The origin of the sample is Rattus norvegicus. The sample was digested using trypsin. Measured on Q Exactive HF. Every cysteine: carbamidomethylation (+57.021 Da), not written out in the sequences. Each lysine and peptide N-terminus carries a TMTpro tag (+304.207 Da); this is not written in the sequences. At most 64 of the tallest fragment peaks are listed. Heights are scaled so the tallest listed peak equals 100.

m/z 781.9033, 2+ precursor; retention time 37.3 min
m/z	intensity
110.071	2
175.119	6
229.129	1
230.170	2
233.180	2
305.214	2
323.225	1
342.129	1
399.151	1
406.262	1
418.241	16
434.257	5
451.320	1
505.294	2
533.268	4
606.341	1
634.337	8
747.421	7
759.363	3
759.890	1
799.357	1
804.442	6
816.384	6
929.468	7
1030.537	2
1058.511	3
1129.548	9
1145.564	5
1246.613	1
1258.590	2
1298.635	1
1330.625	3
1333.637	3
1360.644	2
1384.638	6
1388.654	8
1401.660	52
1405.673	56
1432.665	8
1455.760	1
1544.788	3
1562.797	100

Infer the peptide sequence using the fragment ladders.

The precursor ion (m/z 781.9033, charge 2+) has a neutral mass of 1561.792 Da.

Here is the y series, read from the C-terminus and starting from water plus a proton (19.018):
y1 175.119: +156.101 = R
y(n) 418.241: +243.122 = maybe R + S; order not shown
y(n) 533.268: +115.027 = a gap consistent with D
y(n) 759.363: +226.095 = maybe E + P; order not shown
y(n) 816.384: +57.021 = G
y(n) 929.468: +113.084 = L/I
y(n) 1058.511: +129.043 = E
y(n) 1129.548: +71.037 = A
MH+ - last y ion: 433.25 = E with the terminal +304.21

For the b series, read from the N-terminus and start from a proton (1.007):
b1 434.257: +433.250 = E with the terminal +304.21
b2 505.294: +71.037 = A
b3 634.337: +129.043 = E
b4 747.421: +113.084 = L/I
b5 804.442: +57.021 = G
b7 1030.537: +226.095 = maybe E + P; order not shown
b8 1145.564: +115.027 = a gap consistent with D
b9 1246.613: +101.049 = T
Subtracting water and the last b ion from MH+: 298.18 = an unresolved gap

From b 1246.613, y 175.119 and the neutral mass: 142.07 = a gap consistent with A + A

Combined: EAELG(226.095 Da)(115.027 Da)T(142.07 Da)R. These steps give only the mass of each gap. L stands for leucine or isoleucine, which have the same mass.

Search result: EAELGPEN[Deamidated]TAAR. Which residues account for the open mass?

PE accounts for the 226.095 gap (calc. 226.095).
N[Deamidated] accounts for the 115.027 gap (calc. 115.027).
AA accounts for the 142.07 gap (calc. 142.074).
Its calculated mass is 1561.791 Da, and the precursor gives 1561.792.

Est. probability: 0.99
Assignments:
y1 175.119
y2-NH3 229.129
whole tag 305.214
internal PEN[Deamidated] 342.129
internal GPEN[Deamidated] 399.151
a1 406.262
y4 418.241
b1 434.257
b2 505.294
y5 533.268
a3 606.341
b3 634.337
b4 747.421
y7 759.363
y8-NH3 799.357
b5 804.442
y8 816.384
y9 929.468
b7 1030.537
y10 1058.511
y11 1129.548
b8 1145.564
b9 1246.613
p 1562.797